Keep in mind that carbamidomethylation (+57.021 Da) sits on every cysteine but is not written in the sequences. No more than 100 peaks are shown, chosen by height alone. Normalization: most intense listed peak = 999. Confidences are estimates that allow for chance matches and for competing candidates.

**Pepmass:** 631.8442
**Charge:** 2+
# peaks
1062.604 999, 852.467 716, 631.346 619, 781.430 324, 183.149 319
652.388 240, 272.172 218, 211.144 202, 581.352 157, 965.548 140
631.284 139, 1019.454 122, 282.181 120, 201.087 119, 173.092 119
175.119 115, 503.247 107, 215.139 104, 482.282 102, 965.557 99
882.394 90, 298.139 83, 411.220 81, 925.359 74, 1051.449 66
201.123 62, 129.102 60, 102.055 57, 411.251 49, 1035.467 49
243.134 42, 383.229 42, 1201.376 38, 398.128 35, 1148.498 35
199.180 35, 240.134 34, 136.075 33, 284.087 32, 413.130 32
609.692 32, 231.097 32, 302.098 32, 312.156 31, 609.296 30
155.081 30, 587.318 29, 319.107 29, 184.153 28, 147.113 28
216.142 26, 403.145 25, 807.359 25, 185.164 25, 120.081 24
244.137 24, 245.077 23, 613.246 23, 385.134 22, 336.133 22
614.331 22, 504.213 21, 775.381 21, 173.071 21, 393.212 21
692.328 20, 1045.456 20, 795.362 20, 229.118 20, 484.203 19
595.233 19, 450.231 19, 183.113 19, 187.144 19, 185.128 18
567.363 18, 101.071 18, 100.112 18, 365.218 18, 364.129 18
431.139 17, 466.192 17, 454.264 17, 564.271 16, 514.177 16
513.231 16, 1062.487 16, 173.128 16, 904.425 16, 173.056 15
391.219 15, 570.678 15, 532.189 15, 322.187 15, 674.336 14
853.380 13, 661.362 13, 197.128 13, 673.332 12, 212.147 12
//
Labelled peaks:
ion	m/z
y(10)	1062.60
y(8)	852.47
y(7)	781.43
int. PL-CO	183.15
y(6)	652.39
int. PL	211.14
y(5)	581.35
int. PLA	282.18
b(2)	201.09
a(2)	173.09
y(1)	175.12
y(4)	482.28
y(9)	965.56
b(3)	298.14
b(4)	411.22
imm. E	102.06
a(4)	383.23
y(11)-H2O++	587.32
int. PL-CO 13C	184.15
b(4)-H2O	393.21
int. LA	185.13
y(7)++	391.22
int. PL 13C	212.15
Plausible peptides:
  AEPLAEAVAHVR	high, 99%
Modified residues: none | Chemical formula: C55H91N17O17 | Theoretical neutral mass: 1261.6779 Da | Precursor mass error: -3.2 ppm | Bond coverage: 8 of 11 | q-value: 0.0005 | Order taken from the database: A1-E2, A9-V11

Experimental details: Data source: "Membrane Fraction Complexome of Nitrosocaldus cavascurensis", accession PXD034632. Species: Candidatus Nitrosocaldus cavascurensis. Recorded for this sample: material: cell membrane fraction; medium: freshwater medium with 1 mM ammonium chloride and 1 mM pyruvate; setting: bioreactor batch culture at 68 °C, pH 7.0; extract: n-dodecyl-beta-D-maltoside solubilized membrane proteins, blue-native PAGE gel bands. Peptides were generated by digestion with trypsin. Recorded on Q Exactive HF. Peaks come from MaxQuant's processed lists, in which most multiply charged fragments are given as 1+.